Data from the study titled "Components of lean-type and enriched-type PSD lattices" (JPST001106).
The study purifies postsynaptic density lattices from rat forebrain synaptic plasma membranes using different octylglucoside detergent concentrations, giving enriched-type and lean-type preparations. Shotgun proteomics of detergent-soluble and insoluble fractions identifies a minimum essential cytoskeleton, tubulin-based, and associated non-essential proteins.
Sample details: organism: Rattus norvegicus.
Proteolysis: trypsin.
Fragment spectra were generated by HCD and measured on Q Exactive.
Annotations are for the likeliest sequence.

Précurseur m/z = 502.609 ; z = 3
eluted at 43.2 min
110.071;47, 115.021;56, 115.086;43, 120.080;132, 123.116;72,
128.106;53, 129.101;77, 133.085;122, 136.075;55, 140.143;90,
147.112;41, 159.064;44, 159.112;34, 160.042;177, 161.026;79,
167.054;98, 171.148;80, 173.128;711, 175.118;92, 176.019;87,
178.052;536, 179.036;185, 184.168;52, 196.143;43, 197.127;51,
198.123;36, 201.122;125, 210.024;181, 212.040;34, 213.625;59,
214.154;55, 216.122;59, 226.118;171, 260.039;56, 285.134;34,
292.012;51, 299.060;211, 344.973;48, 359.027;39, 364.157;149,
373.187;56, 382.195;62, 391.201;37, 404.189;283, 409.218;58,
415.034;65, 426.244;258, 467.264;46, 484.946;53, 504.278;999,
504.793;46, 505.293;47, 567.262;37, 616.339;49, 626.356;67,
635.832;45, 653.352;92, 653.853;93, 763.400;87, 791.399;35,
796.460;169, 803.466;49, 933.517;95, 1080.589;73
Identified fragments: a2+ at 173.13, y4+ at 426.24, y8+ at 796.46, immonium F at 120.08, b2+ at 201.12, y9+ at 933.52, y12++ isotope at 653.85, y1+ at 175.12, y12++ at 653.35, y6+ at 626.36, y4++ at 213.63, y4-NH3+ at 409.22, int PQF at 373.19, immonium H at 110.07, y9++ at 467.26, int PQFHG at 567.26
Candidate: TVPQFHGLTVPGPR
Certainty: 90%
Modifications: none; Chemical formula: C69H108N20O18; Calculated mass: 1504.8150 Da; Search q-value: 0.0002; Order taken from the database: T1-V2, P3-F5, G7-L8, T9-V10, P11-P13